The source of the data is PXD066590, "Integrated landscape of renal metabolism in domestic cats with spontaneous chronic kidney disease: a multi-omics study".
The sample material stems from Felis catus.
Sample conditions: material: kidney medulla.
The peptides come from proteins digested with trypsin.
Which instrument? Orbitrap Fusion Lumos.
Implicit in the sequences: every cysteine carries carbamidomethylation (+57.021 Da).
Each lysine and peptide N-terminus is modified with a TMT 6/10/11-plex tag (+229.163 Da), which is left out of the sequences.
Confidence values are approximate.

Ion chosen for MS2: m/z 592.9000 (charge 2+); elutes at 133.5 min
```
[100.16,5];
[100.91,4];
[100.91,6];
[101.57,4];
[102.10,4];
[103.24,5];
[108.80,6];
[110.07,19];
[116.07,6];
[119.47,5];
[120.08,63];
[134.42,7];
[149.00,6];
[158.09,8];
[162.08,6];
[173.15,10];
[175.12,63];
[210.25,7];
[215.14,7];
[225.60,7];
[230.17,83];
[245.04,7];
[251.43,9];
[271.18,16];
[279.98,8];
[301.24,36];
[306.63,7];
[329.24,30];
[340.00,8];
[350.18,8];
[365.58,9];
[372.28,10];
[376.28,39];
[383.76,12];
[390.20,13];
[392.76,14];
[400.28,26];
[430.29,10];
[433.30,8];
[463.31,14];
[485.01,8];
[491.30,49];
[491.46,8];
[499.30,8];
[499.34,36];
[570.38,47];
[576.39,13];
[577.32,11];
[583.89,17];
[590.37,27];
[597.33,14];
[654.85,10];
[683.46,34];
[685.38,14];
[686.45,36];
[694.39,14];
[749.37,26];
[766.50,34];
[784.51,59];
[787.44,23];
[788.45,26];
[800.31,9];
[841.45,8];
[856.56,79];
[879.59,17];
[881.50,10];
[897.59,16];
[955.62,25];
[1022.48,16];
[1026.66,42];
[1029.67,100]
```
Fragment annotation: 175.12 = y1 +R, 686.45 = y6, 856.56 = y8 +AV, 329.24 = b1 +V, 400.28 = b2 +A, 499.34 = b3 +V, 570.38 = b4 +A, 683.46 = b5 +L, 784.51 = b6 +T, 897.59 = b7 +L, 158.09 = y1-NH3, 271.18 = y2-NH3, 766.50 = b6-H2O, 879.59 = b7-H2O, 301.24 = a1, 372.28 = a2, 583.89 = prec-H2O 2+, 230.17 = whole tag
Best match: VAVALTLLR - 0.99
Precursor mass error: -0.1 ppm
Explained intensity: 45%
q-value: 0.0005
Measured neutral mass: 1183.785 Da